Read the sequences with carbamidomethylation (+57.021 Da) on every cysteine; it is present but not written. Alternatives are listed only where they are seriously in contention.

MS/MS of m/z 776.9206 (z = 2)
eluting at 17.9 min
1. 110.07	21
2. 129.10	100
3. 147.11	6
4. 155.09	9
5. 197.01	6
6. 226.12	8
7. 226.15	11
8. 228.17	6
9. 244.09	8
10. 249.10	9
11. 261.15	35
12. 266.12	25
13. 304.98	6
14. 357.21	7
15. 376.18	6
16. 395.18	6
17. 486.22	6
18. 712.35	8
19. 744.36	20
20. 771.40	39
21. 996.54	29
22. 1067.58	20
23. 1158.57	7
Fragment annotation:
m/z 147.11: y1 +K
m/z 261.15: y2 +N
m/z 376.18: y3 +D
m/z 771.40: y7
m/z 996.54: y9 +PK
m/z 1067.58: y10 +A
m/z 228.17: b2 +VK
m/z 357.21: b3 +E
m/z 129.10: y1-H2O
Putative IDs:
1) VKEEAPKPANIDNK (99%)
PTMs: none | Formula: C67H113N19O23 | Calculated mass: 1551.8257 Da | Precursor error: +0.6 ppm | Share of listed intensity explained: 63% | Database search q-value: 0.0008 | Protein match: Uncharacterized protein (DPMN_015265, A0A9D4NB96) | Protein positions: 126-139 | Species: Dreissena polymorpha | Residues whose order the peaks leave open: V1-K2, P6-K7, P8-I11

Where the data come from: The sample under study is from Dreissena polymorpha. Proteolysis: trypsin. The instrument used was Q Exactive.